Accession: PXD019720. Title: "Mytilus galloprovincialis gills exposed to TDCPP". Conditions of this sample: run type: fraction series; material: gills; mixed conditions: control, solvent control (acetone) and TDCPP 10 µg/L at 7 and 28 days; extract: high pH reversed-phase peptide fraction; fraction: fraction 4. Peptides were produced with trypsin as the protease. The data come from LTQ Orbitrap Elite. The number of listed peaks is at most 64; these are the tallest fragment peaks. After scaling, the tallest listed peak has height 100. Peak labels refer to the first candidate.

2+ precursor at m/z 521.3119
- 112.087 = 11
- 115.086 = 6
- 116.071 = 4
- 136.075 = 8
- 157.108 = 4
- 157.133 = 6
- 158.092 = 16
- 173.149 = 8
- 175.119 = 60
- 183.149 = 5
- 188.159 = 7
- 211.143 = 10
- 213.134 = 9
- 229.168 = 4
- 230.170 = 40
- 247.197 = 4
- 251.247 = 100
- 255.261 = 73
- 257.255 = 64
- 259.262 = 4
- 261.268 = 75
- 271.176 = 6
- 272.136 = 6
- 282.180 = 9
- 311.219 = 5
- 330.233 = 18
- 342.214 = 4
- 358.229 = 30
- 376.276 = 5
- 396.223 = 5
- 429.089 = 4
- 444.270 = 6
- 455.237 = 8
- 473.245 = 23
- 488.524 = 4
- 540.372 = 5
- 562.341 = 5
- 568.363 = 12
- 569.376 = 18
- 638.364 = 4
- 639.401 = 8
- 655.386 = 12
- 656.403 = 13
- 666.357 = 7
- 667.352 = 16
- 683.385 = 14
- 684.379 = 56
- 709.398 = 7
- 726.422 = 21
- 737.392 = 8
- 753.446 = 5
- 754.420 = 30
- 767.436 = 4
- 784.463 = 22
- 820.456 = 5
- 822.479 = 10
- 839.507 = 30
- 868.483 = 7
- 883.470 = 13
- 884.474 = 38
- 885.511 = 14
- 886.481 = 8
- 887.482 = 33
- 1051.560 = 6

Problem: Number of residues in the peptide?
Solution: 9 residues in total.

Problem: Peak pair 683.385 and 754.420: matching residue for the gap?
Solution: Here the gap is 71.035, a match for alanine (A) with its residue mass of 71.037.

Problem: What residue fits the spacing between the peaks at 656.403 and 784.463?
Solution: It works out to 128.060, which fits glutamine (Q) (residue mass 128.059).

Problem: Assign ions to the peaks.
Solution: 175.119 = y1+ | 569.376 = y5+ | 656.403 = y6+ | 784.463 = y7+ | 885.511 = y8+ | 473.245 = b4+ | 683.385 = b6+ | 754.420 = b7+ | 157.108 = y1-H2O+ | 158.092 = y1-NH3+ | 271.176 = y2-NH3+ | 342.214 = y3-NH3+ | 767.436 = y7-NH3+ | 868.483 = y8-NH3+ | 455.237 = b4-H2O+ | 666.357 = b6-NH3+ | 737.392 = b7-NH3+ | 655.386 = a6+ | 726.422 = a7+ | 282.180 = int(PIA) | 112.087 = imm. R-NH3

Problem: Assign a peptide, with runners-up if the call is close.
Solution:
#1 RTQSPIALR: 0.99

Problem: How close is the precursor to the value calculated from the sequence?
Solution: Against the calculated m/z of 521.3118, the error is +0.2 ppm.

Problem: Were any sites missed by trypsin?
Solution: Number missed: 1, directly after R1.

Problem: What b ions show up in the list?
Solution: b4, b6 and b7.